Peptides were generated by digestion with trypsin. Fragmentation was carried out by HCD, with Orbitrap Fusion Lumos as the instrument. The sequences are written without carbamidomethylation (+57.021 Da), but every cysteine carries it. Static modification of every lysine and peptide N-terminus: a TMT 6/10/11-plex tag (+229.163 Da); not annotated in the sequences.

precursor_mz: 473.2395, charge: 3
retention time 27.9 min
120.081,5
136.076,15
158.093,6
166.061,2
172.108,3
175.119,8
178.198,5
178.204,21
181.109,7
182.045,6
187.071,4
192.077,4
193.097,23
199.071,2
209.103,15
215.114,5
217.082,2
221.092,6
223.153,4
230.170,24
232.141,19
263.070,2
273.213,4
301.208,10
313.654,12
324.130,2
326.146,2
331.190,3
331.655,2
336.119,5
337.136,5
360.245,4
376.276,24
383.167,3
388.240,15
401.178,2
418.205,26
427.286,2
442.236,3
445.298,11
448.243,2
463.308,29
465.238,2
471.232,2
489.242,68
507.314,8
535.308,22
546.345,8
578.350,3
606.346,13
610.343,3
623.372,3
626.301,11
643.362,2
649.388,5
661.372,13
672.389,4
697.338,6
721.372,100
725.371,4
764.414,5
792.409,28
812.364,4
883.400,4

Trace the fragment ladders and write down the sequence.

The neutral mass of the precursor (m/z 473.2395, 3+) is 1416.697 Da.

From a start of water plus a proton (19.018), the y ions read from the C-terminal end:
y1 175.119: +156.101 = R
y2 232.141: +57.022 = G
y? 418.205: +186.064 = maybe W, or A + D, or E + G; order not shown
y? 489.242: +71.037 = A
y? 626.301: +137.059 = H
y? 697.338: +71.037 = A
y? 812.364: +115.026 = D
y? 883.400: +71.036 = A
What is left from the last y ion to MH+: 534.30 = a gap of unknown composition

Reading from the N-terminal end, the b series starts at a proton (1.007):
b1 301.208: +300.201 = A with the terminal +229.16
b2 388.240: +87.032 = S
b3 535.308: +147.068 = F
b4 606.346: +71.038 = A
b5 721.372: +115.026 = D
b6 792.409: +71.037 = A

The steps fix ASFADAHA{186.064}GR, where a mass stands for residues that they leave open.

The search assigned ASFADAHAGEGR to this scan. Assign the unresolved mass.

GE accounts for the 186.064 gap (calc. 186.064).
The peptide's calculated mass is 1416.695 Da.

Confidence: 0.99
Labelled peaks:
  120.08 imm(F)
  158.09 y1-NH3
  175.12 y1
  181.11 internal AH-CO
  187.07 internal AD
  209.10 internal AH
  215.11 y2-NH3
  230.17 cleaved tag
  232.14 y2
  273.21 a1
  301.21 b1
  313.65 y6++
  324.13 internal DAH
  360.25 a2
  388.24 b2
  401.18 y4-NH3
  418.21 y4
  465.24 b7++
  471.23 y5-H2O
  489.24 y5
  507.31 a3
  535.31 b3
  578.35 a4
  606.35 b4
  626.30 y6
  697.34 y7
  721.37 b5
  764.41 a6
  792.41 b6
  812.36 y8
  883.40 y9